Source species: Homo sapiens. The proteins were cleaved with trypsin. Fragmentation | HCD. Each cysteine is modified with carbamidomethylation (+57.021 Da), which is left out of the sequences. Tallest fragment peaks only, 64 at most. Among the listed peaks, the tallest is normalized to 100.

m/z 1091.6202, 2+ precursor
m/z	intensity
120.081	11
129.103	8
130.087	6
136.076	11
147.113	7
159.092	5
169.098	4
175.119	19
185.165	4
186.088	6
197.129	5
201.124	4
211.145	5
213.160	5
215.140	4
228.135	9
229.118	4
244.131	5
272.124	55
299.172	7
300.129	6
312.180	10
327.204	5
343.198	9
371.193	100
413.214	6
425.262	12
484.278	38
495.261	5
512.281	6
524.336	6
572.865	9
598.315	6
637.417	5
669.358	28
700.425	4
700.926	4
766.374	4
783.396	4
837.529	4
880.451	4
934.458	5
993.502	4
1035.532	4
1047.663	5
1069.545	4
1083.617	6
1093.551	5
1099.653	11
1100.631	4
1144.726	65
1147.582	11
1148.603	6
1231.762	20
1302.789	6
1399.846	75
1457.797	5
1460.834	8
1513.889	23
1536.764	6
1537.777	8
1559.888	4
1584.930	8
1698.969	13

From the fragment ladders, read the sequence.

The precursor is at m/z 1091.6202, its charge is 2+, and its neutral mass is 2181.226 Da.

y ions read from the C-terminal end; the starting point is water plus a proton (19.018):
y1 175.119: +156.101 = R
y2 312.180: +137.061 = H
y3 425.262: +113.082 = L/I
y4 524.336: +99.074 = V
y5 637.417: +113.081 = L/I
y7 837.529: +200.112 = maybe L/I + S, or T + V; order not shown
y9 1047.663: +210.134 = maybe L/I + P; order not shown
y10 1144.726: +97.063 = P
y11 1231.762: +87.036 = S
y12 1302.789: +71.027 = A
y13 1399.846: +97.057 = P
y14 1513.889: +114.043 = N
y15 1584.930: +71.041 = A
y16 1698.969: +114.039 = N
Difference between MH+ and the last y ion: 483.26 = unidentified residues

b-ion series, N-terminus onward, starting at 1.007 (a proton):
b2 272.124: +271.117 = maybe D + R; order not shown
b3 371.193: +99.069 = V
b4 484.278: +113.085 = L/I
b5 598.315: +114.037 = N
b6 669.358: +71.043 = A
b7 783.396: +114.038 = N
b8 880.451: +97.055 = P

Together the steps give <271.117>VLNANPASP<210.134><200.112>LVLHR, with each open stretch written as its mass. I and L are not distinguished.

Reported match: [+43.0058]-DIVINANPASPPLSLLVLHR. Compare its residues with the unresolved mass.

271.117 = [+43.0058]-DI (calculated 271.117)
210.134 = PL (calculated 210.137)
200.112 = SL (calculated 200.116)
Peptide mass: 2181.227 Da (calculated).

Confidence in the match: almost certain
Peak annotations: 169.098 (internal PA), 175.119 (y1), 185.165 (internal IV-CO), 186.088 (internal NA), 201.124 (internal LS), 211.145 (internal PL), 213.160 (internal IV), 228.135 (internal IN), 244.131 (a2), 272.124 (b2), 299.172 (internal INA), 300.129 (internal NAN), 312.180 (y2), 327.204 (internal VIN), 343.198 (a3), 371.193 (b3), 413.214 (internal INAN), 425.262 (y3), 484.278 (b4), 524.336 (y4), 572.865 (y10(2+)), 598.315 (b5), 637.417 (y5), 669.358 (b6), 700.425 (y13(2+)), 700.926 (y13(2+) 13C), 766.374 (b7-NH3), 783.396 (b7), 837.529 (y7), 880.451 (b8), 934.458 (b9-NH3), 1047.663 (y9), 1144.726 (y10), 1231.762 (y11), 1302.789 (y12), 1399.846 (y13), 1513.889 (y14), 1584.930 (y15), 1698.969 (y16)